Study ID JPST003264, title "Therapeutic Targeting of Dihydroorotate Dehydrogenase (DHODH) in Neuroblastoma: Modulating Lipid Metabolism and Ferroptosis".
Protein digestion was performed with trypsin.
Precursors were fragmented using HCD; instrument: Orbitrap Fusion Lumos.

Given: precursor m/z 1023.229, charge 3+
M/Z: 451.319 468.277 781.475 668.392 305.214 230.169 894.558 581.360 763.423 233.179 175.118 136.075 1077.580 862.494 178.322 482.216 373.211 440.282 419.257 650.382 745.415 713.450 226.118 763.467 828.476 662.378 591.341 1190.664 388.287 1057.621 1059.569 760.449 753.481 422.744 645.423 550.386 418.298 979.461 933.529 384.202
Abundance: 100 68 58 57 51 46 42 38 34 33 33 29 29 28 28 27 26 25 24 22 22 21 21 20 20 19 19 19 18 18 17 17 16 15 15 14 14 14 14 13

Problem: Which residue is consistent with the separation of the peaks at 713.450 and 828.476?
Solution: The observed gap, 115.026, agrees with the residue mass of aspartate (D), 115.027.

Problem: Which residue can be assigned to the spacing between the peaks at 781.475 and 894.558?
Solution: The gap comes to 113.083. The residue that fits is leucine or isoleucine (L/I), residue mass 113.084.

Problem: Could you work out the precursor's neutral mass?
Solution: 3066.665 Da, calculated as (m/z − 1.00728) × 3.

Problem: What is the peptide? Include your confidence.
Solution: (tmtpro)-YISLIYTNYEAGK(tmtpro)DDYVK(tmtpro) (high, 99%)

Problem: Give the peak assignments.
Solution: y1 451.319, y2 550.386, y3 713.450, y4 828.476, b1 468.277, b2 581.360, b3 668.392, b4 781.475, b5 894.558, b6 1057.621, b3-H2O 650.382, b4-H2O 763.467, a1 440.282, a4 753.481, Imm-Y 136.075, tag ion 305.214

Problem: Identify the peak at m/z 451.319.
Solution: That's y1 at m/z 451.319, in other words the last residue (K), charge 1+.

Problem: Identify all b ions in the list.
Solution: b1, b2, b3, b4, b5 and b6.

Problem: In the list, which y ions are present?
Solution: y1, y2, y3 and y4.

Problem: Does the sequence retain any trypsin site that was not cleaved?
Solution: 1 found, after K13.